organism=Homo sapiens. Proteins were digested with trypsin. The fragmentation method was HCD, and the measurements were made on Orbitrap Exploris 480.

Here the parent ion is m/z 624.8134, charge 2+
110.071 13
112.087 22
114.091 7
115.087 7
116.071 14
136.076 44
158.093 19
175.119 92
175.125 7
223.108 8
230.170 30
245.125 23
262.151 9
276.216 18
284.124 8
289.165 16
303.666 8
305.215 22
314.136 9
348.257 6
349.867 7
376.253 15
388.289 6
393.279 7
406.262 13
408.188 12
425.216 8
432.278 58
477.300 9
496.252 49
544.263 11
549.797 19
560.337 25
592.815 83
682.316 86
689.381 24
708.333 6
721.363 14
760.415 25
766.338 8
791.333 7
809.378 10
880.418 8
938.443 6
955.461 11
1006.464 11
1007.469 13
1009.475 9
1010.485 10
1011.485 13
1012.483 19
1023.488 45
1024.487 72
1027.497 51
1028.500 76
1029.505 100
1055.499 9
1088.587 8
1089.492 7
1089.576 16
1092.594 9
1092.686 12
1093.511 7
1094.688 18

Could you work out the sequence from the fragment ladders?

The precursor has m/z 624.8134 and charge 2+, which gives a neutral mass of 1247.612 Da.

y ladder, read from the C-terminal end, beginning with water plus a proton (19.018):
y1 175.119: +156.101 = R
y2 262.151: +87.032 = S
y3 425.216: +163.065 = Y
y4 496.252: +71.036 = A
From the last y ion to the whole peptide (MH+): 752.37 = a gap, left open

b ions in order from the N-terminus, measured from a proton (1.007):
b1 376.253: +375.246 = A with the terminal +304.21
b2 477.300: +101.047 = T

Between the cleavages of b 477.300 and y 496.252, by the precursor mass: 276.07 = a gap that could be E + M(+15.99)

Putting the steps together: [+304.2071]-AT[276.07]AYSR. This is not a full sequence.

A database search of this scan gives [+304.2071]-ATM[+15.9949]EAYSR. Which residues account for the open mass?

276.07: M[+15.9949]E, 276.078 by calculation
The whole peptide comes to 1247.614 Da, against 1247.612 measured.

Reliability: 0.99
Fragment ions: 112.087: immonium R-NH3, 136.076: immonium Y, 158.093: y1-NH3, 175.119: y1, 245.125: y2-NH3, 262.151: y2, 305.215: tag ion, 348.257: a1, 376.253: b1, 408.188: y3-NH3, 425.216: y3, 477.300: b2, 496.252: y4, 560.337: b3-CH4SO, 592.815: prec-CH4SO^2, 689.381: b4-CH4SO, 708.333: y6-CH4SO, 760.415: b5-CH4SO, 809.378: y7-CH4SO